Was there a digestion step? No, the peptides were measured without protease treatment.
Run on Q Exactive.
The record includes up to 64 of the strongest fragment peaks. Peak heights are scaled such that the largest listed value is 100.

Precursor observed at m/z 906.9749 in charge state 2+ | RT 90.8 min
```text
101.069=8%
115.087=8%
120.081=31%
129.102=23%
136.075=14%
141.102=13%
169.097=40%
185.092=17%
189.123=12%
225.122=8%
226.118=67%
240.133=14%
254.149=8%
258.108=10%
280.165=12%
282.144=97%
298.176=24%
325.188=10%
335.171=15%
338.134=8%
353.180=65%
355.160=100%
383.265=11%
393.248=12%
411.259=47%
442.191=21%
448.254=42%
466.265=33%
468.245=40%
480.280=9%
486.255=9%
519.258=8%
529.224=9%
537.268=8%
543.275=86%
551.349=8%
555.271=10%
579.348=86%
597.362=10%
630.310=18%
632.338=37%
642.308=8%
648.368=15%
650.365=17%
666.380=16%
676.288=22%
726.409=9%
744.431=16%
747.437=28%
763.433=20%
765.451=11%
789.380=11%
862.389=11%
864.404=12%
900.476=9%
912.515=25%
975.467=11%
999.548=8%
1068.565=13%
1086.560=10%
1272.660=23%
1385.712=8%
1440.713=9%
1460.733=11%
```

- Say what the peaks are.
  189.123 is y2 | 543.275 is y5 | 630.310 is y6 | 864.404 is y8 | 185.092 is b2 | 282.144 is b3 | 353.180 is b4 | 537.268 is b6 | 763.433 is b8 | 335.171 is b4-H2O | 519.258 is b6-H2O | 632.338 is b7-H2O | 254.149 is a3 | 325.188 is a4 | 240.133 is APA internal | 280.165 is PSL-H2O internal | 298.176 is PSL internal | 355.160 is PQE internal | 411.259 is PSLI internal | 442.191 is SPQE internal | 466.265 is PAPSL internal | 468.245 is PQEL internal | 579.348 is PAPSLI internal | 597.362 is PSLISV internal | 101.069 is imm Q | 120.081 is imm F

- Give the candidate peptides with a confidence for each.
  [+42.0106]-AAPAPSLISVFSSPQELG, secure, 99%

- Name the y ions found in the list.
  y2, y5, y6 and y8.

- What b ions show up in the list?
  b2, b3, b4, b6 and b8.

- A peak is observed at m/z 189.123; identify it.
  It is y2 at m/z 189.123: the last 2 residues (LG), charge 1+.